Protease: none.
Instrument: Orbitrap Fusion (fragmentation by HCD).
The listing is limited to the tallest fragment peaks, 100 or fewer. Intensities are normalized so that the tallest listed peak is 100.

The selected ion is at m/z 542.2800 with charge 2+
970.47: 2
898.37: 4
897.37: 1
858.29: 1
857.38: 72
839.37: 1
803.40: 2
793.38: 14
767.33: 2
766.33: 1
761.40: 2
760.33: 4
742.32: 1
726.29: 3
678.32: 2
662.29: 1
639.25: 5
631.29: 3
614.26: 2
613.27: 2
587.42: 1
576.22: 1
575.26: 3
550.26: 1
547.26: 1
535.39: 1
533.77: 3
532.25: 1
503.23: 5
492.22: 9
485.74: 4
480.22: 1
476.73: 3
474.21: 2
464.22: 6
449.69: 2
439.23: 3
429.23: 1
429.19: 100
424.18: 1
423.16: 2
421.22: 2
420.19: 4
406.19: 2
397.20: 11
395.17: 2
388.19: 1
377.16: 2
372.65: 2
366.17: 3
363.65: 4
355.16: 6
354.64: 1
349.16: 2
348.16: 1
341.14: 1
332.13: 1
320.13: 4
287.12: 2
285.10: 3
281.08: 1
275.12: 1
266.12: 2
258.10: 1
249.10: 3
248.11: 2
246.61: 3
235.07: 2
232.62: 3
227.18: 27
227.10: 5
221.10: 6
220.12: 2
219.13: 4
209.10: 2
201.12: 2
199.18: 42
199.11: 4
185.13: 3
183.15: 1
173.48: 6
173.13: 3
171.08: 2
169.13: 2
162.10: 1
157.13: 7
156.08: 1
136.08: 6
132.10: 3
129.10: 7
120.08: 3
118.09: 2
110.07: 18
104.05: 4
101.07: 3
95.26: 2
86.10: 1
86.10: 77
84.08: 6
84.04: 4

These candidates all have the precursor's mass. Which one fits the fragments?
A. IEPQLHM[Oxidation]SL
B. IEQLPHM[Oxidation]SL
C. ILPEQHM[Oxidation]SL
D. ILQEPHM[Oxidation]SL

Option C.

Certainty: 99%
Fragment ions: 429.19 = y7(2+); 86.10 = imm(L/I); 857.38 = y7; 199.18 = a2; 227.18 = b2; 110.07 = imm(H); 793.38 = y7-CH4SO; 397.20 = y7-CH4SO(2+); 492.22 = internal PEQH; 355.16 = internal PEQ; 227.10 = internal PE; 503.23 = y4; 639.25 = internal PEQHM[Oxidation]; 219.13 = y2; 420.19 = y7-H2O(2+); 485.74 = y8(2+); 84.04 = imm(E-H2O); 104.05 = imm(M); 199.11 = internal PE-CO; 760.33 = y6; 631.29 = y5; 439.23 = y4-CH4SO; 285.10 = internal HM[Oxidation]; 366.17 = y3; 132.10 = y1; 101.07 = imm(Q); 476.73 = b8(2+); 726.29 = internal PEQHM[Oxidation]S; 395.17 = internal EQH; 377.16 = internal EQH-H2O; 201.12 = y2-H2O; 266.12 = internal QH; 613.27 = y5-H2O; 235.07 = internal M[Oxidation]S; 970.47 = y8; 614.26 = y5-NH3; 348.16 = y3-H2O; 742.32 = y6-H2O; 839.37 = y7-H2O